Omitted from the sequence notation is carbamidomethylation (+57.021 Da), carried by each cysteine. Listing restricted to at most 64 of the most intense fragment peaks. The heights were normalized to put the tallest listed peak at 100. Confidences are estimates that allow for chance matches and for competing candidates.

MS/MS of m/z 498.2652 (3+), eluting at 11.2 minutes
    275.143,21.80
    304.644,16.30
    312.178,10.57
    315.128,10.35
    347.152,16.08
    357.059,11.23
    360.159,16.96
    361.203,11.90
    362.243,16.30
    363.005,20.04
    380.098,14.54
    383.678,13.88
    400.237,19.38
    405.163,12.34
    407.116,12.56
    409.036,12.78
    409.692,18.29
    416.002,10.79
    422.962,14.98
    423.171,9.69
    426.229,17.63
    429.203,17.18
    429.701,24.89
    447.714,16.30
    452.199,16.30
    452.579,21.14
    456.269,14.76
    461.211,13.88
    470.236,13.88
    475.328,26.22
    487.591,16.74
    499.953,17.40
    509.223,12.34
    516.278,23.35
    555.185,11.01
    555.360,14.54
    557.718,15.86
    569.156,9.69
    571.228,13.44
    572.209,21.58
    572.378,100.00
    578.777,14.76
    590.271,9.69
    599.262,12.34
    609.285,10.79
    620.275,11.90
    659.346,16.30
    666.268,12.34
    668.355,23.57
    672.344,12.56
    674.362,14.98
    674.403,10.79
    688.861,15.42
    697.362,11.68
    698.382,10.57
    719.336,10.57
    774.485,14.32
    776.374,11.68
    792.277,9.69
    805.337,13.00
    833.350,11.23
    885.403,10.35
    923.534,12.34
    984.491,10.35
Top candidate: TGSCKGQTTPISKK (good)
Modified residues: only the fixed ones
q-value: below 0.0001
Protein match: TonB-dependent outer membrane receptor (CCNA_01155, A0A0H3C8S1)
Protein positions: 480-493
Protein's organism: Caulobacter vibrioides
Neutral mass: 1491.774 Da
Peak labels: 360.159 is b7++ | 362.243 is y3 | 452.199 is b9-H2O++ | 461.211 is b9++ | 475.328 is y4 | 555.360 is y5-NH3 | 572.378 is y5 | 659.346 is y12-NH3++ | 774.485 is y7

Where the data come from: The analysed material came from Caulobacter vibrioides NA1000. Experimental condition: strain: NA1000; material: whole cells. Peptides were produced with trypsin as the protease. The peptides were measured on timsTOF Pro.